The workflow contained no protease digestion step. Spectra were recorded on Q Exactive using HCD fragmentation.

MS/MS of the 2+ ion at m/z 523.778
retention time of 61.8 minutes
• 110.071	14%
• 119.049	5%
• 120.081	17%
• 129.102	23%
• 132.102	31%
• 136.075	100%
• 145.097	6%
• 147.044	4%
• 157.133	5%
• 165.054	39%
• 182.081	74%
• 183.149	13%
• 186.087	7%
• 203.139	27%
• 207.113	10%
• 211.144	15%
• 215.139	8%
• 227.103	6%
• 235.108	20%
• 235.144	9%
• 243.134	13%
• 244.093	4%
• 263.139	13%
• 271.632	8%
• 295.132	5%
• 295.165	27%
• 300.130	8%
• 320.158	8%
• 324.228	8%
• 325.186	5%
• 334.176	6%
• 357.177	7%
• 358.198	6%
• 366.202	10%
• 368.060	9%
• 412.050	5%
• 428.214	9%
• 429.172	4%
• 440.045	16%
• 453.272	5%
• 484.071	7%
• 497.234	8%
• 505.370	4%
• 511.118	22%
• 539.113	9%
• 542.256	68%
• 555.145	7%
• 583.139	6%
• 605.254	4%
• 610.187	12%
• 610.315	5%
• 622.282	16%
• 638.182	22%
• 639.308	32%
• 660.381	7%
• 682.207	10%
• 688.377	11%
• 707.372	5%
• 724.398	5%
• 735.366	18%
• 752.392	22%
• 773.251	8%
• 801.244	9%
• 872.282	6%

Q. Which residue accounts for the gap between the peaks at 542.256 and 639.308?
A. With a residue mass of 97.053, proline (P) matches the gap of 97.052.

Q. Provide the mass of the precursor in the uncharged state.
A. The expression (m/z − 1.00728) × 2 evaluates to 1045.541 Da.

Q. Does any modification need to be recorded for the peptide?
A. No modifications to list.

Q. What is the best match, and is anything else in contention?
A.
- LENANPLIY	99%

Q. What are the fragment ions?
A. imm Y (136.075), y1 (182.081), b5 (542.256), b6 (639.308), y2 (295.165), b7 (752.392), b7-NH3 (735.366), b6-NH3 (622.282), internal-PL (211.144), internal-PL-CO (183.149), b2 (243.134), b4 (428.214), a2 (215.139), internal-NAN (300.130), internal-PLI (324.228), internal-NA (186.087), b3 (357.177), internal-NPL (325.186), a7 (724.398), internal-ENAN (429.172), internal-EN (244.093)

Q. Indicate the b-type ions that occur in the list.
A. b2, b3, b4, b5, b6 and b7.

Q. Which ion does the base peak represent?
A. It is imm Y at m/z 136.075: the immonium ion of tyrosine.